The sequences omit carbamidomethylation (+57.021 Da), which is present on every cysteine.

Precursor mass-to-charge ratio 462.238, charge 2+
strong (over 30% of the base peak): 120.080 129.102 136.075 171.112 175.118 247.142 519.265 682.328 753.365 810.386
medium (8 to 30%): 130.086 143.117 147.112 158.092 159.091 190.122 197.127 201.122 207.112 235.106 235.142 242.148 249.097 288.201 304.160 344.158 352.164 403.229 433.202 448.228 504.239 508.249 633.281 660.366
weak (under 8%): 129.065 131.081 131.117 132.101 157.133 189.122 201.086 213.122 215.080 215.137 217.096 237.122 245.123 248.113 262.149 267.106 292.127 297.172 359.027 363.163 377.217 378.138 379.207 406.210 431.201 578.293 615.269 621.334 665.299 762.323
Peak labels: 175.118: y1, 262.149: y2, 448.228: y3, 519.265: y4, 682.328: y5, 753.365: y6, 810.386: y7, 171.112: b2, 242.148: b3, 158.092: y1-NH3, 245.123: y2-NH3, 431.201: y3-NH3, 665.299: y5-NH3, 143.117: a2, 129.065: int(GA), 207.112: int(AY-CO), 235.106: int(AY), 292.127: int(GAY), 363.163: int(GAYA), 136.075: immonium Y, 159.091: immonium W
Best match: LGAYAWSR (firm)
Chemical formula: C43H62N12O11
Backbone bonds with an ion: 7 of 7
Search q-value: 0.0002
Observed mass: 922.461 Da
Residues whose order the peaks leave open: none
Further peaks fit a co-eluting peptide: IQHELEEAEER (3+), giving 304.160: y2, 379.207: b3, 433.202: y3, 504.239: y4, 508.249: b4, 621.334: b5, 633.281: y5, 762.323: y6

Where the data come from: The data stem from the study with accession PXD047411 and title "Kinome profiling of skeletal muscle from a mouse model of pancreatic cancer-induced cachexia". This sample is of Mus musculus origin. Sample details: strain: C57BL/6J; material: quadriceps muscle; extract: multiplexed kinase inhibitor bead enrichment. Digestion protease: trypsin. Acquisition details: instrument Q Exactive HF, fragmentation HCD.